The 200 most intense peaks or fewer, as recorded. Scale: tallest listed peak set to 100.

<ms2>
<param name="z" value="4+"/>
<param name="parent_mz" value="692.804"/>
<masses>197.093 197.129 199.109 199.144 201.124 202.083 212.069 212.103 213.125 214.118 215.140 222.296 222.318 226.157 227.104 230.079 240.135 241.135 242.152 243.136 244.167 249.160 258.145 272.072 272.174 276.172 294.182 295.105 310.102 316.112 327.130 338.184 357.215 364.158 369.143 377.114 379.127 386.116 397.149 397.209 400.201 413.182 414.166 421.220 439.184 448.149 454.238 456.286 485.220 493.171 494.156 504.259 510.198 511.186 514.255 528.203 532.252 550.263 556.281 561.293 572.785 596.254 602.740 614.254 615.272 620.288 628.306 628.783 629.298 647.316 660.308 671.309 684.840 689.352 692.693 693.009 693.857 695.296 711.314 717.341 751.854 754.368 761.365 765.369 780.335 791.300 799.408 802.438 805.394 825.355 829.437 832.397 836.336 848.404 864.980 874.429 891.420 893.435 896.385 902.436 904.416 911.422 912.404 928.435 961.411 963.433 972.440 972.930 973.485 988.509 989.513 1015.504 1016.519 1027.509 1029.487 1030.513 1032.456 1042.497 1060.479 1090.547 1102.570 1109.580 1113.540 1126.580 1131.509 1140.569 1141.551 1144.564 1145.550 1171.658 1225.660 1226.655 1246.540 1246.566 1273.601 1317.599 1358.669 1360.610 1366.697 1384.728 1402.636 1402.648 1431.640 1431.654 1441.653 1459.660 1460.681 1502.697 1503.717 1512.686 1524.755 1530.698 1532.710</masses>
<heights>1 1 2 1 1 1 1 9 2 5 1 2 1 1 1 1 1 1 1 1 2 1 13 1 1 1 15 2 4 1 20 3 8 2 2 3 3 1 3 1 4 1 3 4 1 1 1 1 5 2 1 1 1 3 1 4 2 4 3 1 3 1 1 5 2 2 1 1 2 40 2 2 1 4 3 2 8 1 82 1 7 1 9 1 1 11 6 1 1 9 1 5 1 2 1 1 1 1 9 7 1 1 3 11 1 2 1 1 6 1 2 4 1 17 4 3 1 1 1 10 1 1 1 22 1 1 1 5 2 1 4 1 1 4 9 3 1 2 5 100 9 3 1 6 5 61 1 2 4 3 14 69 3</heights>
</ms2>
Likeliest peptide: VNWVEHHLEEEGAPNDSNPEM(ox)YR
Probability: 99%
PTMs: oxidation on M21; Backbone bonds with an ion: 17 of 22; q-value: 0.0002; From protein: Dolichyl-diphosphooligosaccharide--protein glycosyltransferase subunit WBP1 (SMACR_01348, A0A8S8ZQY6); Protein's organism: Sordaria macrospora; Measured neutral mass: 2767.187 Da; Residues the ladder does not order: V1-N2, V4-E5, P14-D16, Y22-R23
Peak identities: 711.314 = y5, 1530.698 = b13, 1459.660 = b12, 647.316 = y5-CH4SO, 327.130 = internal-PND, 1402.636 = b11, 825.355 = y6, 1273.601 = b10, 902.436 = b7, 214.118 = b2, 1441.653 = b12-H2O, 485.220 = y3, 614.254 = y4, 1144.564 = b9, 421.220 = y3-CH4SO, 550.263 = y4-CH4SO, 528.203 = internal-PNDSN, 400.201 = b3, 1015.504 = b8, 912.404 = y7, 572.785 = b9 2+, 338.184 = y2, 1512.686 = b13-H2O, 963.433 = b17-H2O 2+, 1502.697 = a13, 316.112 = internal-EEG, 413.182 = y6 2+, 874.429 = a7, 197.093 = b2-NH3, 765.369 = b6, 596.254 = y4-H2O, 972.440 = b17 2+, 628.306 = b5, 628.783 = b10-NH3 2+

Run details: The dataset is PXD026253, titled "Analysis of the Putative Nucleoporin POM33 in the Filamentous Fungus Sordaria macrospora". The specimen is from Sordaria macrospora. Conditions of this sample: material: mycelium; medium: biomalt maize medium (BMM), liquid; time: 3 days growth; extract: anti-TagRFP-T pulldown, in-gel tryptic digest. The proteins were cleaved with trypsin. The mass spectrometer used for acquisition was Q Exactive HF. Where isotope peaks gave a fragment's charge, it was converted to its singly charged m/z.